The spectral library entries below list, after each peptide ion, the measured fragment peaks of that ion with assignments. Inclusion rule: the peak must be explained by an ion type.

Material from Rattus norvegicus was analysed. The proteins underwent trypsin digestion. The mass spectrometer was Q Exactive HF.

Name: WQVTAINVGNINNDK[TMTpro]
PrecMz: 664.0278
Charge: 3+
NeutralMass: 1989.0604
mz: [159.092,172.072,173.092,183.113,186.124,200.139,201.124,214.119,228.134,271.140,287.150,298.119,299.171,305.215,315.146,385.183,400.219,414.214,451.320,454.266,497.251,515.262,548.338,558.304,566.347,568.288,569.270,586.299,671.392,680.390,682.357,699.384,776.418,777.406,794.433,796.399,813.426,890.492,907.519,912.495,1021.562,1061.556,1078.583,1083.560]
rel: [84.2,10.9,5.7,12.4,16.6,16.3,5.4,16.4,26.1,13.2,6.9,33.9,10.1,28.5,66.4,8.0,11.8,18.1,88.3,4.2,5.2,7.2,4.9,5.5,62.0,10.7,5.0,25.8,4.3,62.2,4.5,26.0,5.2,42.5,100.0,15.1,31.6,7.8,10.9,10.8,4.4,18.6,13.9,5.9]
assignment: ["imm W","internal GN","internal TA","internal VT-H2O","internal NV-CO","internal QV-CO","internal VT","internal NV","internal QV","internal NVG","a2","b2-NH3","internal AIN","tag ion","b2","internal NVGN","internal QVTA","b3","y1","y5²⁺","b4-H2O","b4","y2-H2O","a5","y2","b5-H2O","b5-NH3","b5","a6","y3","b6-NH3","b6","y4-H2O","y4-NH3","y4","b7-NH3","b7","y5-NH3","y5","b8","y6","y7-NH3","y7","b10"]
Conf.: confident

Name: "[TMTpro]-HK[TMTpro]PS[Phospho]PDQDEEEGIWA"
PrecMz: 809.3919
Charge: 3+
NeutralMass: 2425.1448
mz: [110.071,159.091,187.071,272.174,276.134,298.103,300.170,305.214,316.114,414.278,442.273,456.172,486.317,530.362,585.215,720.222,846.578,874.574,1040.648,1137.700,1252.728,1350.705,1380.787,1478.762,1495.811,1593.790,1624.855,1694.837,1722.833,1753.898,1823.877,1833.861,1851.875,1882.941,1939.961,1952.920,1962.908,1980.918,2019.926,2037.938,2053.046,2123.023,2151.026]
rel: [5.1,100.0,2.5,2.6,36.3,2.2,2.2,13.6,4.6,5.3,14.8,2.1,2.1,3.6,2.4,2.3,11.9,89.6,51.4,2.3,16.6,22.7,8.2,11.6,31.5,33.5,22.3,3.1,25.6,25.7,4.5,3.7,20.5,21.7,73.9,1.8,3.2,14.4,7.3,34.2,7.8,3.8,2.1]
assignment: ["imm H","imm W","internal EG","internal IW-CO","y2","internal EEG-H2O","internal IW","tag ion","internal EEG","a1","b1","internal PDQD","b3²⁺","internal K[TMTpro]P","internal PDQDE","internal PS[Phospho]PDQD","a2","b2","b4-H3PO4","b5-H3PO4","b6-H3PO4","b6","b7-H3PO4","b7","b8-H3PO4","b8","b9-H3PO4","a9","b9","b10-H3PO4","a10","b10-H2O","b10","b11-H3PO4","b12-H3PO4","a11","b11-H2O","b11","b12-H2O","b12","b13-H3PO4","a13","b13"]
Conf.: confident

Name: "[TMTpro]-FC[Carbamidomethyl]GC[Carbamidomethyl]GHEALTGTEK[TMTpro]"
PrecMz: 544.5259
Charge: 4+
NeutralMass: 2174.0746
mz: [110.071,120.081,141.066,159.076,167.093,195.088,201.087,203.103,226.164,231.098,267.109,305.215,324.131,395.168,424.289,451.320,452.283,562.352,580.363,612.313,663.401,681.410,720.422,738.438,801.369,821.473,829.364,886.386,995.451,1023.445,1124.493,1134.474,1152.488,1195.531,1205.517,1223.525,1336.606,1577.717]
rel: [19.9,3.2,3.7,3.4,2.4,1.2,1.0,3.3,3.2,1.3,1.6,11.0,1.6,1.4,1.5,62.4,7.3,22.1,25.1,3.1,1.2,3.2,10.1,2.0,1.9,1.9,7.8,18.9,31.5,38.1,17.9,1.8,89.6,6.1,2.0,100.0,17.5,4.3]
assignment: ["imm H","imm F","internal TG-H2O","internal TG","internal GH-CO","internal GH","internal EA","internal TE-CO","y1²⁺","internal TE","internal HE","tag ion","internal GHE","internal GHEA","a1","y1","b1","y2-H2O","y2","b2","y3-H2O","y3","y4-H2O","y4","a4","y5-H2O","b4","b5","a6","b6","a7","b7-H2O","b7","a8","b8-H2O","b8","b9","b12-H2O"]
Conf.: confident

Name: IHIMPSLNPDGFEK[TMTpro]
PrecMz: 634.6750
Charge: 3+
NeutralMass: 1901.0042
mz: [110.071,120.081,167.082,173.128,185.092,201.123,212.103,213.087,223.155,228.134,270.109,280.166,298.176,305.215,364.235,382.191,412.219,417.177,451.320,467.281,495.275,546.219,562.352,580.363,651.363,661.352,679.360,727.432,764.451,766.442,774.438,784.453,792.446,878.494,881.466,889.462,899.480,906.487,978.523,996.533,1175.587]
rel: [51.3,72.6,6.2,4.2,16.3,4.0,2.8,34.1,8.2,3.5,24.2,5.2,3.5,18.5,84.5,7.8,14.0,3.5,100.0,4.6,31.0,3.2,24.2,82.2,3.3,17.2,17.0,17.2,5.6,16.7,12.3,53.6,13.2,4.0,6.3,3.3,26.9,26.8,11.3,32.0,6.4]
assignment: ["imm H","imm F","internal PS-H2O","internal SL-CO","internal PS","internal SL","internal NP","internal PD","a2","internal LN","internal PDG","internal PSL-H2O","internal PSL","tag ion","b3","internal HIM","internal PSLN","internal PDGF","y1","a4","b4","internal PDGFE","y2-H2O","y2","a6","b6-H2O","b6","y3","a7","y4-H2O","b7-H2O","y4","b7","a8","y5-H2O","b8-NH3","y5","b8","y6-H2O","y6","b11"]
Conf.: confident